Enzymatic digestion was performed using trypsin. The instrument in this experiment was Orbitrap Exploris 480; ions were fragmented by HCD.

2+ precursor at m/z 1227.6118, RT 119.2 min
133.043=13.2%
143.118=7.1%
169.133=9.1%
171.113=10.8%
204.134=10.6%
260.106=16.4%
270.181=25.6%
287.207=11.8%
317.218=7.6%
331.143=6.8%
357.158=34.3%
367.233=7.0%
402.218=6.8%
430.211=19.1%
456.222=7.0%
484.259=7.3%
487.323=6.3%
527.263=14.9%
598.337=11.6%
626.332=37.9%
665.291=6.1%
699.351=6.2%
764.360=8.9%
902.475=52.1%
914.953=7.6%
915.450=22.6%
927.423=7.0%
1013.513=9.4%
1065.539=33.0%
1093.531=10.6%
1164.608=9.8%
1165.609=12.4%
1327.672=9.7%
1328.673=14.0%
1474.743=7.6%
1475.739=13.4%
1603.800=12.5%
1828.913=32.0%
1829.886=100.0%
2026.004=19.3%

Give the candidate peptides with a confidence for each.
GIVC(cam)PVPEGAFYVYPSC(cam)AGLIGK
Confidence in the match: secure, 99%

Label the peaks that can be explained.
ion	m/z
y2	204.134
y3	317.218
y5	487.323
y9	902.475
y10	1065.539
y11	1164.608
y12	1327.672
y13	1474.743
y17++	914.953
b2	171.113
b3	270.181
b4	430.211
b5	527.263
b6	626.332
a2	143.118
a4	402.218
a6	598.337
internal VC(cam)	260.106
internal VC(cam)P	357.158
internal PEGAFY	665.291
imm C(cam)	133.043
y11 13C	1165.609
y12 13C	1328.673
y13 13C	1475.739

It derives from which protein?
Aminotransferase (aatA, Q1MDP6, Rhizobium johnstonii), residues 314 to 336; number of other genes with the same peptide: 8.